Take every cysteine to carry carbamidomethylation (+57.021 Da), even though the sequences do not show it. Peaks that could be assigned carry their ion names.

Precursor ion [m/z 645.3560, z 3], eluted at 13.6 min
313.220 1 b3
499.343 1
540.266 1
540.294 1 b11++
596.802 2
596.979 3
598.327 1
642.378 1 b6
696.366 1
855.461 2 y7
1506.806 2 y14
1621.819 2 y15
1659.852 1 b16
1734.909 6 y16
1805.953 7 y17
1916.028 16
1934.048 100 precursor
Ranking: {"KAIDTITAGHADSHQLKK": 0.90}
Elemental formula: C83H140N26O27
Mass error: +4.2 ppm
Backbone bonds with an ion: 7 of 17
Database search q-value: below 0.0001
From protein: Amino acid transporter (CCNA_00435, A0A0H3C3Q5)
Organism: Caulobacter vibrioides
Precursor neutral mass: 1933.046 Da

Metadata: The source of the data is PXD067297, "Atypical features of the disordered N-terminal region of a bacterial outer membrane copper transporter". Taxon: Caulobacter vibrioides NA1000. The sample: strain: NA1000; medium: PYE. Peptides were produced with trypsin as the protease. Instrument for these spectra: timsTOF Pro.